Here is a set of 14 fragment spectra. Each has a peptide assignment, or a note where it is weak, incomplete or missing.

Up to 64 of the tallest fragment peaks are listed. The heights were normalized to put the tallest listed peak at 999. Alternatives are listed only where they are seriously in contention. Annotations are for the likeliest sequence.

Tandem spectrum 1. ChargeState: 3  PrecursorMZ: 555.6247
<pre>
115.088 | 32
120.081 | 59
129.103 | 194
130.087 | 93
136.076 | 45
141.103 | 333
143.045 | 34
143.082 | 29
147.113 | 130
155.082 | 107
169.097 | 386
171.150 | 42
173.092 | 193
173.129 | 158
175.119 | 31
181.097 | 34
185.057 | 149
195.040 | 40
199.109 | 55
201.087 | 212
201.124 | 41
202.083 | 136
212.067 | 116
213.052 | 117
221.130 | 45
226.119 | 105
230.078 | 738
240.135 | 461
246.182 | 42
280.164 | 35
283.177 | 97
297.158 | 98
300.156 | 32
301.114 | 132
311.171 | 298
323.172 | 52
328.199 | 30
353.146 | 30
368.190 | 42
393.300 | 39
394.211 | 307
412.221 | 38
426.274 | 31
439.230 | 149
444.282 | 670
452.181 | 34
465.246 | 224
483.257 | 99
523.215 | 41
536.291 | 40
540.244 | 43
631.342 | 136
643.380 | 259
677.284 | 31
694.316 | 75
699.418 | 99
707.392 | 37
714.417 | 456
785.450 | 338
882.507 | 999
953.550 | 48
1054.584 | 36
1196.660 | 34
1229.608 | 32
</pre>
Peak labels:
y1	147.11
y2	246.18
y4	444.28
y6	643.38
y7	714.42
y8	785.45
y9	882.51
y10	953.55
y11	1054.58
y13	1196.66
b2	230.08
b3	301.11
b6	540.24
y1-H2O	129.10
y1-NH3	130.09
y4-H2O	426.27
b2-H2O	212.07
b2-NH3	213.05
b5-NH3	452.18
b6-NH3	523.22
b8-H2O	694.32
a2	202.08
int(AA-CO)	115.09
int(AP-CO)	141.10
int(AA)	143.08
int(AT-H2O)	155.08
int(AP)	169.10
int(AT)	173.09
int(TV-CO)	173.13
int(PT-H2O)	181.10
int(PT)	199.11
int(TV)	201.12
int(QP)	226.12
int(APA)	240.14
int(AQP)	297.16
int(APAA)	311.17
int(PAAAT)	412.22
int(PAAAQ)	439.23
int(PAAATA)	483.26
Proposed peptide: DNAPAAATAPAAAQPTVK
Match probability: 99%
Elemental formula: C71H117N21O25; Cleavages seen: 13 of 17; Order not shown by the fragments: D1-N2, P4-A5, A13-Q14, P15-T16

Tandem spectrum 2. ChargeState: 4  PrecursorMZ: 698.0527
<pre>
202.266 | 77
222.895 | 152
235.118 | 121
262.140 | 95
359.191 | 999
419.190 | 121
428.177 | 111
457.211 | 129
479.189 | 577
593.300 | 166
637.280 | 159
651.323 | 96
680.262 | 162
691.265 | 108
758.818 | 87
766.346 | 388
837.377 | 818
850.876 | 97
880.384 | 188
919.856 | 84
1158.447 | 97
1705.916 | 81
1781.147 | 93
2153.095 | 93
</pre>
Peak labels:
y2	262.14
y3	359.19
y7	837.38
y7^2+	419.19
y14^2+	758.82
b4	457.21
b6	651.32
b7	766.35
b8	880.38
b11^2+	637.28
b16^2+	850.88
int(PH)	235.12
int(PGSAD)	428.18
int(DPHE)	479.19
int(PHEDPD)	691.27
Proposed peptide: DGQRPPDNHQQPGSADHDPHEDPDK
Match probability: 90%
Elemental formula: C113H165N39O45; Cleavages seen: 9 of 24; Order not shown by the fragments: D1-R4, H9-Q11, P12-D16, H17-D18, P19-D22, D24-K25

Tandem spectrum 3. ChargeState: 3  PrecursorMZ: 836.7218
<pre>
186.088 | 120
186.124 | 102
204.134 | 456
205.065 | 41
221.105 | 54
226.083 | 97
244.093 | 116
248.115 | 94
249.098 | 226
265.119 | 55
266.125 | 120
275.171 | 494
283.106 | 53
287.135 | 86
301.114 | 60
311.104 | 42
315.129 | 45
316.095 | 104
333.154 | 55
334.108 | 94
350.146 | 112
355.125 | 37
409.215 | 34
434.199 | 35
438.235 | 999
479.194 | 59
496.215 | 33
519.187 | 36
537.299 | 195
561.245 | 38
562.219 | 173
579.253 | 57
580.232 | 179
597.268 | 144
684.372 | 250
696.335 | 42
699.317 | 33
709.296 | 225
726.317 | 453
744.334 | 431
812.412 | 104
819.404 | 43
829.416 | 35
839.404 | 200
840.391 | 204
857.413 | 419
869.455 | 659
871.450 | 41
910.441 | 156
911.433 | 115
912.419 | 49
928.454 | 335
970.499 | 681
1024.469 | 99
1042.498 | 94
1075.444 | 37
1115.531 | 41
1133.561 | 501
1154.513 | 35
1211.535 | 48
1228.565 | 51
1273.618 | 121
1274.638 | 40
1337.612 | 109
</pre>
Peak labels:
y2	204.13
y3	275.17
y4	438.24
y5	537.30
y6	684.37
y8	869.46
y9	970.50
y10	1133.56
y12	1337.61
b2	266.13
b4	496.22
b5	597.27
b6	744.33
b7	857.41
b8	928.45
b9	1042.50
b11	1228.57
y2-H2O	186.12
y12-CH4SO	1273.62
b2-H2O	248.12
b2-NH3	249.10
b3-NH3	350.15
b4-NH3	479.19
b5-H2O	579.25
b5-NH3	580.23
b6-H2O	726.32
b7-H2O	839.40
b7-NH3	840.39
b8-H2O	910.44
b8-NH3	911.43
b10-NH3	1154.51
b11-NH3	1211.54
a7	829.42
int(AN)	186.09
int(GM[Oxidation])	205.07
int(NE-H2O)	226.08
int(NE)	244.09
int(YT)	265.12
int(NEG-H2O)	283.11
int(TGQ)	287.14
int(NEG)	301.11
int(M[Oxidation]Y)	311.10
int(ANE)	315.13
int(EGM[Oxidation]-H2O)	316.10
int(GQF)	333.15
int(EGM[Oxidation])	334.11
Proposed peptide: QHTETFIANEGM[Oxidation]YTGQFVYAGK
Match probability: 99%
Elemental formula: C112H162N28O36S; Cleavages seen: 17 of 21; Order not shown by the fragments: Q1-H2, T3-E4, G15-Q16, G21-K22

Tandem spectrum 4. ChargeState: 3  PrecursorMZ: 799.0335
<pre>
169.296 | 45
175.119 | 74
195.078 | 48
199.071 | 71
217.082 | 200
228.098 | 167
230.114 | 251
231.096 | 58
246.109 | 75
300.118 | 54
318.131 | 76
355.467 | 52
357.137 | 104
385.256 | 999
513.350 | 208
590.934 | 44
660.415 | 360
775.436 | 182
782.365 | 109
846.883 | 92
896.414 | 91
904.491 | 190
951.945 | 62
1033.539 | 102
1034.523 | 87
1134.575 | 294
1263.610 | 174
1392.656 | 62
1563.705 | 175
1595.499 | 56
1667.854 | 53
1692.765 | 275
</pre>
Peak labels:
y1	175.12
y3	385.26
y4	513.35
y5	660.42
y6	775.44
y7	904.49
y8	1033.54
y9	1134.58
y10	1263.61
y11	1392.66
y13	1563.71
y13^2+	782.37
y14	1692.77
y14^2+	846.88
y15^2+	896.41
b3	246.11
y16-NH3^2+	951.95
b3-H2O	228.10
b4-H2O	357.14
int(SE-H2O)	199.07
int(SE)	217.08
int(TQ)	230.11
int(ET)	231.10
int(SET-H2O)	300.12
int(SET)	318.13
Proposed peptide: SASETQVEGNEETEEDFKPLR
Match probability: 99%
Elemental formula: C99H155N27O42; Cleavages seen: 14 of 20; Order not shown by the fragments: S1-S3, E4-Q6, G9-N10, P19-L20

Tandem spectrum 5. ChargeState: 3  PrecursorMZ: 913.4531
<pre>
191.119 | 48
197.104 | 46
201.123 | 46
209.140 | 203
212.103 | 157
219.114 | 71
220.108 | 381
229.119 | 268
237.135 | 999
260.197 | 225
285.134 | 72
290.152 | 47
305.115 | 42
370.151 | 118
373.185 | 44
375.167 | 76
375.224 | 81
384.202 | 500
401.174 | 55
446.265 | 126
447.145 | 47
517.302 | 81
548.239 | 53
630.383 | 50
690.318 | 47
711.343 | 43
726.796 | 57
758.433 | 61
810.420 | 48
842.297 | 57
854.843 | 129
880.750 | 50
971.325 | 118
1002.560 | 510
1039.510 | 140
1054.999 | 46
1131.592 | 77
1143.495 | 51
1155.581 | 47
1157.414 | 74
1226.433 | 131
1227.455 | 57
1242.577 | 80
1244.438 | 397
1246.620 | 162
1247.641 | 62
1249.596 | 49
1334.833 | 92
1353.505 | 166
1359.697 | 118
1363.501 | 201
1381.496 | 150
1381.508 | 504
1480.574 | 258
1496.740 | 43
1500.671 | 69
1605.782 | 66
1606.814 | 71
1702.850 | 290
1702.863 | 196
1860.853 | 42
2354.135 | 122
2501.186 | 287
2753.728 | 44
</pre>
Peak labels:
y2	260.20
y3	375.22
y4	446.27
y5	517.30
y6	630.38
y8	758.43
y10	1002.56
y11	1131.59
y12	1246.62
y13	1359.70
b2	237.14
b3	384.20
b12	1242.58
b13^2+	690.32
b20^2+	1055.00
a2	209.14
int(PFGA)	373.19
Proposed peptide: VHFGPTQSESTAHLDEPFGALAADLK
Match probability: 99%
Elemental formula: C122H184N32O40; Cleavages seen: 13 of 25; Order not shown by the fragments: V1-H2, G4-A12, P17-F18, G19-A20, L25-K26

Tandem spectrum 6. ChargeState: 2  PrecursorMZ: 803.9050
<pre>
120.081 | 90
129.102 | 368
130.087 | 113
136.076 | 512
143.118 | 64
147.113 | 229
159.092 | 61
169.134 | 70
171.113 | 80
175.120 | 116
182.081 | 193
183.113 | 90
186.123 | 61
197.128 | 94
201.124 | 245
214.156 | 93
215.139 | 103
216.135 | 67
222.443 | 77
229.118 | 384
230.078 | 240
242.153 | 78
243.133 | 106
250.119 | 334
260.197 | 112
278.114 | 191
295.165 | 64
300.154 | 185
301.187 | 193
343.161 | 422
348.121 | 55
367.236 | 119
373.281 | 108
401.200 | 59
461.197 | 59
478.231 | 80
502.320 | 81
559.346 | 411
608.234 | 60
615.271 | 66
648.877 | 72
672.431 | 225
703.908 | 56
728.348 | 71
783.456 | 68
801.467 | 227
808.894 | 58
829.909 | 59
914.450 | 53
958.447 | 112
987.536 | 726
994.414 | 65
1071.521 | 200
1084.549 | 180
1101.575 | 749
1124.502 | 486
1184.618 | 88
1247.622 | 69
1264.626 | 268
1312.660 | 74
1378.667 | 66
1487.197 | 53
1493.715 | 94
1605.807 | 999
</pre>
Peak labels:
y1	147.11
y2	260.20
y3	373.28
y4	502.32
y5	559.35
y6	672.43
y7	801.47
y9	987.54
y10	1101.58
y11	1264.63
y12	1378.67
y13	1493.72
b2	229.12
b3	343.16
y1-H2O	129.10
y1-NH3	130.09
y7-H2O	783.46
y10-NH3	1084.55
y11-NH3	1247.62
a2	201.12
int(LG-CO)	143.12
int(LG)	171.11
int(EL-CO)	215.14
int(DN)	230.08
int(EL)	243.13
int(NY-CO)	250.12
int(NY)	278.11
int(ELG)	300.15
immonium Y	136.08
Proposed peptide: IDNYNGEELGELIK
Match probability: 99%
Elemental formula: C70H111N17O26; Cleavages seen: 12 of 13; Order not shown by the fragments: G6-E7

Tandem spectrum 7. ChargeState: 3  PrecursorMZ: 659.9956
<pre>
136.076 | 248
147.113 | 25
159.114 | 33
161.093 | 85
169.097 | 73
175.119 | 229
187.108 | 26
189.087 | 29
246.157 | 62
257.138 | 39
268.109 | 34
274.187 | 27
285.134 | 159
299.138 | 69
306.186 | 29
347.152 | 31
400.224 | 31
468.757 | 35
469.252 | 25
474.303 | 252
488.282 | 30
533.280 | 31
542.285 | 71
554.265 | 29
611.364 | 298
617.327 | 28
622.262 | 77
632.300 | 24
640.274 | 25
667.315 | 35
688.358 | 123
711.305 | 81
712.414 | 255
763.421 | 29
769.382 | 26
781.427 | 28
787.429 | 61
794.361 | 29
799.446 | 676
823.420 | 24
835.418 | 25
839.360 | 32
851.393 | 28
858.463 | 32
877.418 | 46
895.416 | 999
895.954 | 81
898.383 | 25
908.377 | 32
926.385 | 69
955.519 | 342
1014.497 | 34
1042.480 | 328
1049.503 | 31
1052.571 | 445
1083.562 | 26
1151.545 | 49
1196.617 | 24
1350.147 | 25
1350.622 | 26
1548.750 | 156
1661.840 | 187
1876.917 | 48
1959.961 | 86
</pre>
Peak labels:
y1	175.12
y2	246.16
y4	488.28
y5	617.33
y6	688.36
y7	787.43
y8	858.46
y9	955.52
y10	1052.57
y12	1196.62
b7	640.27
b8	711.31
b10	839.36
b11	926.39
y9-H2O^2+	469.25
b7-H2O	622.26
b8-H2O^2+	347.15
b11-H2O	908.38
Proposed peptide: HGSSPSSAAGSPPAVAELEAR
Match probability: 90%
Elemental formula: C82H132N26O31; Cleavages seen: 13 of 20; Order not shown by the fragments: H1-S7, L18-E19

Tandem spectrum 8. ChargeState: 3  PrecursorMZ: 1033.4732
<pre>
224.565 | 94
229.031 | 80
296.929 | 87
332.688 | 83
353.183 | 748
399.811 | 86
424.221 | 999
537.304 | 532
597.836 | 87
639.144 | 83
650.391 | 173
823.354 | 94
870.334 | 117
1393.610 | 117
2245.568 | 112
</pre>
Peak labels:
b3	353.18
b4	424.22
b5	537.30
b6	650.39
Proposed peptide: [Gln->pyro-Glu]-QIQAILYSTEEGFEIPAEDQVDDQETF
Match probability: 60%

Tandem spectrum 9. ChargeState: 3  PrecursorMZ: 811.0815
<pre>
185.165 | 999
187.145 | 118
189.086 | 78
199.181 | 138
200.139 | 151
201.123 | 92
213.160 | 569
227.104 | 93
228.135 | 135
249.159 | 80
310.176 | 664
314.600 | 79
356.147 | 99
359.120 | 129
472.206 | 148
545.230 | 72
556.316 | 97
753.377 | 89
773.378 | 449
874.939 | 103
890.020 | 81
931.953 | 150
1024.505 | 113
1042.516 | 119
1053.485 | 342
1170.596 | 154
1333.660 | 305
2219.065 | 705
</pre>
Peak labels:
y2	310.18
y4	556.32
y8	1042.52
y9	1170.60
y10	1333.66
y12^2+	753.38
y15^2+	931.95
y17^2+	1053.49
y18	2219.07
b2	213.16
y8-H2O	1024.51
a2	185.17
int(IN-CO)	200.14
int(IN)	228.14
int(NED)	359.12
int(INED)	472.21
Proposed peptide: VIINEDLETAYKELEDFVYK
Match probability: 90%
Elemental formula: C112H171N23O37; Cleavages seen: 9 of 19; Order not shown by the fragments: V1-I2, N4-E5, D6-E8, T9-A10, E13-D16, F17-V18, Y19-K20

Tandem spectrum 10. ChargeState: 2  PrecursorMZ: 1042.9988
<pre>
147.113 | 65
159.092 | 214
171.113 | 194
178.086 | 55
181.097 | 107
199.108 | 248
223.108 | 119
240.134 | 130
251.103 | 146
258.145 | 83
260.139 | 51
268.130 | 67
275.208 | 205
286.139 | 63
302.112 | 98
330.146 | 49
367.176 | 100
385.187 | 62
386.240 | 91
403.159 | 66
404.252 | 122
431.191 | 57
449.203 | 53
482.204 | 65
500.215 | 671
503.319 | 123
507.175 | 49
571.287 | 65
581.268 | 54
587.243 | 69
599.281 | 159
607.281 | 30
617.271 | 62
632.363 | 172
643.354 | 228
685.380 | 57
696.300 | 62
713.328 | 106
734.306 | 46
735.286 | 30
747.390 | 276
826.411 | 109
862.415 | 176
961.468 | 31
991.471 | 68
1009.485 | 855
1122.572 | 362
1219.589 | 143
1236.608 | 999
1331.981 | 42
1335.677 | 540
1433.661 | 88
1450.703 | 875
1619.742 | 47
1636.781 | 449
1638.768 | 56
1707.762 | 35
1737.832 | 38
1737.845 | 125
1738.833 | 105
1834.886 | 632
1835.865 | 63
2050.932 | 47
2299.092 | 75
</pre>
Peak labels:
y1	147.11
y2	275.21
y3	404.25
y4	503.32
y5	632.36
y6	747.39
y7	862.42
y8	1009.49
y9	1122.57
y10	1236.61
y11	1335.68
y12	1450.70
y13	1636.78
y14	1737.83
y15	1834.89
y16^2+	961.47
b2	251.10
b4	449.20
y3-H2O	386.24
y8-H2O	991.47
y10-NH3	1219.59
y13-NH3	1619.74
b3-H2O	330.15
b4-H2O	431.19
b5-H2O	617.27
a2	223.11
int(PT-CO)	171.11
int(PT-H2O)	181.10
int(PT)	199.11
int(EK-H2O)	240.13
int(EK)	258.15
int(SPT-H2O)	268.13
int(SPT)	286.14
int(WD)	302.11
int(PTW-H2O)	367.18
int(PTW)	385.19
int(TWD)	403.16
int(PTWD)	500.22
int(FDDE)	507.18
int(PTWDV)	599.28
int(PTWDVN)	713.33
immonium W	159.09
Proposed peptide: YSPTWDVNIFDDEVEKK
Match probability: 99%
Elemental formula: C95H137N21O32; Cleavages seen: 16 of 16; Order not shown by the fragments: none

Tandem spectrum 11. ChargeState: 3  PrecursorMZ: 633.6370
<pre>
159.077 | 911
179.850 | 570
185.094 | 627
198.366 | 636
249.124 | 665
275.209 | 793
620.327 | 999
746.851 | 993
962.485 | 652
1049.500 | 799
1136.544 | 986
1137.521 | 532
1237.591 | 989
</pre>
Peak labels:
y2	275.21
y5	620.33
y8	962.49
y9	1049.50
y10	1136.54
y11	1237.59
y14^2+	746.85
b2	159.08
int(PS)	185.09
int(FT)	249.12
Proposed peptide: ASFTPSATSSDVQESEKK
Match probability: 90%
Elemental formula: C79H127N21O33; Cleavages seen: 8 of 17; Order not shown by the fragments: A1-S2, F3-T4, P5-A7, D11-Q13, E14-E16

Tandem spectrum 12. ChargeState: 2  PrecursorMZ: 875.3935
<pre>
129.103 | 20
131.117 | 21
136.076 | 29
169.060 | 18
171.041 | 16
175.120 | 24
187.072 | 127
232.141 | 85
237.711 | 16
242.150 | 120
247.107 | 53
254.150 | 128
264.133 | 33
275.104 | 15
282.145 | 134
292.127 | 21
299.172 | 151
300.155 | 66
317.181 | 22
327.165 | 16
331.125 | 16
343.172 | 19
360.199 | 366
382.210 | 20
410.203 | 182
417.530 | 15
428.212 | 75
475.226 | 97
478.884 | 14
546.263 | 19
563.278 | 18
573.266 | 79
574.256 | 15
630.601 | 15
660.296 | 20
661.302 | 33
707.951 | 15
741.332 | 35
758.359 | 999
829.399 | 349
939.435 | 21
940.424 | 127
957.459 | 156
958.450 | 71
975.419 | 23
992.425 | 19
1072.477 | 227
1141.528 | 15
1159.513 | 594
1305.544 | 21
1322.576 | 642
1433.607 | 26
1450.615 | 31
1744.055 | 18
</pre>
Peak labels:
y1	175.12
y2	232.14
y3	360.20
y4	475.23
y5	661.30
y6	758.36
y7	829.40
y8	957.46
y9	1072.48
y10	1159.51
y11	1322.58
y12	1450.62
b2	187.07
b3	300.16
b4	428.21
b9	992.43
y3-NH3	343.17
y6-NH3	741.33
y8-H2O	939.44
y8-NH3	940.42
y11-NH3	1305.54
y12-NH3	1433.61
b2-H2O	169.06
b3-H2O	282.15
b4-H2O	410.20
b5-H2O	573.27
b5-NH3	574.26
b6-H2O	660.30
b9-NH3	975.42
int(LQ)	242.15
int(QY-CO)	264.13
int(QY)	292.13
int(GLQ)	299.17
int(SDQ)	331.13
immonium Y	136.08
Proposed peptide: EGLQYSDQAPWDQGR
Match probability: 99%
Elemental formula: C75H108N22O27; Cleavages seen: 13 of 14; Order not shown by the fragments: E1-G2

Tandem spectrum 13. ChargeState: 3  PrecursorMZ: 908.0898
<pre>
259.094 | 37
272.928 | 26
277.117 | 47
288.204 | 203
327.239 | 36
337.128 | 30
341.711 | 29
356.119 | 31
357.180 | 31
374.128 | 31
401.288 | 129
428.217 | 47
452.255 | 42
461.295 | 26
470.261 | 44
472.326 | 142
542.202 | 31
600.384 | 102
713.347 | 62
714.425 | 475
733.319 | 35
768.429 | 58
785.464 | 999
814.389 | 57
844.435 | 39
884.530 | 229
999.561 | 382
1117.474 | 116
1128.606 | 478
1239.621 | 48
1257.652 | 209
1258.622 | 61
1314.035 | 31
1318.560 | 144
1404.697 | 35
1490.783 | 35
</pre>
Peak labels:
y2	288.20
y3	401.29
y4	472.33
y5	600.38
y6	714.43
y7	785.46
y8	884.53
y9	999.56
y10	1128.61
y11	1257.65
y12	1404.70
b5	470.26
b8	713.35
b9	814.39
b12	1117.47
b14	1318.56
y7-NH3	768.43
y11-H2O	1239.62
b5-H2O	452.26
int(EE)	259.09
int(FE)	277.12
int(GLAD)	357.18
Proposed peptide: IGLADAGDTMGDSNFEEDVANQAILR
Match probability: 99%
Elemental formula: C113H180N32O44S; Cleavages seen: 15 of 25; Order not shown by the fragments: I1-D5, A6-D8, M10-D12, S13-N14, L25-R26

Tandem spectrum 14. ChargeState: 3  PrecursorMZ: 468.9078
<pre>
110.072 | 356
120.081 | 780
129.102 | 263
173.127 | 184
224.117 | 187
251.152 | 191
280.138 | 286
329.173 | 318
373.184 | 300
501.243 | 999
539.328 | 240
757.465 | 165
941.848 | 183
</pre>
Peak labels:
y5	539.33
b3	373.18
b4	501.24
y1-H2O	129.10
int(HI)	251.15
int(AAH)	280.14
immonium H	110.07
immonium F	120.08
Proposed peptide: RTDQM[Oxidation]AFAAHIK
Match probability: 90%
Elemental formula: C60H97N19O18S; Cleavages seen: 3 of 11; Order not shown by the fragments: R1-D3, M5-F7, A8-K12

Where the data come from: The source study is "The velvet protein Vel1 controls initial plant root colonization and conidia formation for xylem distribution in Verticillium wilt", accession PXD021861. organism=Verticillium dahliae JR2. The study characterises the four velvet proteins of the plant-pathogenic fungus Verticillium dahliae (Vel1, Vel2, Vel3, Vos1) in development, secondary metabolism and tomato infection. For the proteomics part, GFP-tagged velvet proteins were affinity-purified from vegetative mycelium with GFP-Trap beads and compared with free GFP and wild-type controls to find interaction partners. Proteins were cut into peptides with trypsin. MS/MS acquired on Q Exactive HF. The peak lists were processed by MaxQuant, which moves fragments of known charge to their 1+ m/z.